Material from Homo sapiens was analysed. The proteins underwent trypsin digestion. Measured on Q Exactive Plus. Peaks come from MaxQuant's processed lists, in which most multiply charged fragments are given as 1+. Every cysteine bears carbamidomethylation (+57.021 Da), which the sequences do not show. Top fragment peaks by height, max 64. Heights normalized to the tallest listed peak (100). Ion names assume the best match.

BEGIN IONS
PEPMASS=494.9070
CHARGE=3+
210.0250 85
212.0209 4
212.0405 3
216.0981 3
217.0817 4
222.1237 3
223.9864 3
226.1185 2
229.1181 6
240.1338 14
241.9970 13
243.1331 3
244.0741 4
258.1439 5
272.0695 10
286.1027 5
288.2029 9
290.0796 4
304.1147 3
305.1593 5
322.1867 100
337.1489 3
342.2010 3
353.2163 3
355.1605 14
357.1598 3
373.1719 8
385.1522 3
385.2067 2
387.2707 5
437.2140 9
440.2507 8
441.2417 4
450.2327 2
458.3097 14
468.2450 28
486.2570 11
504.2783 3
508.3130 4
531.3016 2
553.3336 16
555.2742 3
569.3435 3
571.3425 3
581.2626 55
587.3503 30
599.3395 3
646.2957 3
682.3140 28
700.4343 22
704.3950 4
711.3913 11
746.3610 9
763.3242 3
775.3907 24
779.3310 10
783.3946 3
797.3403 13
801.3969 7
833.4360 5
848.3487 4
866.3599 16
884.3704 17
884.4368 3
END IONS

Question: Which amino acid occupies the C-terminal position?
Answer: Arginine (R)

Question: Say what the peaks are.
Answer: 217.0817 int(DT) | 229.1181 int(DI) | 240.1338 b2-H2O | 258.1439 b2 | 286.1027 int(SDT-H2O) | 304.1147 int(SDT) | 305.1593 y2-NH3 | 322.1867 y2 | 342.2010 int(DII) | 355.1605 b3-H2O | 373.1719 b3 | 437.2140 y3 | 468.2450 b4-H2O | 486.2570 b4 | 571.3425 a5 | 581.2626 y5 | 599.3395 b5 | 682.3140 y6 | 779.3310 y7-H2O | 783.3946 b7-H2O | 797.3403 y7 | 801.3969 b7 | 866.3599 y8-H2O | 884.3704 y8 | 884.4368 b8-H2O

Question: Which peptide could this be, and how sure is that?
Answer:
#1 EKDIISDTSGDFR, 0.99

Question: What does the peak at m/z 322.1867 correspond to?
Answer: m/z 322.1867 is due to y2, that is, the last 2 residues (FR), charge 1+.

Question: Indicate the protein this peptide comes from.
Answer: Annexin A2 (ANXA2, P07355), residues 156 to 168; the same sequence is also encoded elsewhere (other genes: 1).

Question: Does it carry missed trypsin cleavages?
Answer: After K2; 1 in total.

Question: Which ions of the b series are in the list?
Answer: b2, b3, b4, b5 and b7.